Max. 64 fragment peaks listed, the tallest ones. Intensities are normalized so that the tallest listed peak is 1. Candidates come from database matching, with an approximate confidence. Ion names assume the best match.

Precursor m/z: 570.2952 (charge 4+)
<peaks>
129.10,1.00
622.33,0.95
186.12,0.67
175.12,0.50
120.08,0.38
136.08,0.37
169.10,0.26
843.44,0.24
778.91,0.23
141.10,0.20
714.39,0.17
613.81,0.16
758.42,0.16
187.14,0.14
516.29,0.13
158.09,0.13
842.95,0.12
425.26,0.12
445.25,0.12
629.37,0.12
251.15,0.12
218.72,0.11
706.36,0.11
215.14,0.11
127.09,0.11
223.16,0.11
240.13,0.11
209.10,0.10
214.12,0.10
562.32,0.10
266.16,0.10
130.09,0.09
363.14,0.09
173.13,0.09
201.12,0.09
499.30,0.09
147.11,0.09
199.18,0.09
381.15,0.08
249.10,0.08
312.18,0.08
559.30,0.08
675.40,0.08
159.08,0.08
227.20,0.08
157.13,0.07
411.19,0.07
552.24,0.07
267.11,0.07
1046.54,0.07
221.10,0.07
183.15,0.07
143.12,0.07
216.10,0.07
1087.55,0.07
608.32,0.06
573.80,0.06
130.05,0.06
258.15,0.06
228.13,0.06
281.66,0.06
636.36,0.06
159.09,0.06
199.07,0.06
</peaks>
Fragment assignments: 175.12 y1 +R | 445.25 y5 | 559.30 y6 +N | 706.36 y7 +F | 573.80 y10²⁺ +FRH | 622.33 y11²⁺ +P | 714.39 y13²⁺ +AI | 778.91 y14²⁺ +E | 842.95 y15²⁺ +K | 214.12 b2 +NV | 158.09 y1-NH3 | 613.81 y11-NH3²⁺ | 186.12 a2 | 240.13 internal KE-H2O | 249.10 internal EH-H2O | 258.15 internal KE | 266.16 internal HK | 267.11 internal EH | 363.14 internal NEH-H2O | 381.15 internal NEH | 120.08 imm(F)
Top hit: NVNEHKEAIPFRHFNGGVGR (confident)
Molecular formula: C100H152N34O28
Theoretical neutral mass: 2277.1515 Da
Error: +0.1 ppm
Cleavages seen: 10 of 19
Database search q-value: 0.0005

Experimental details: Digested with trypsin. The instrument was Q Exactive, and the fragmentation method was HCD.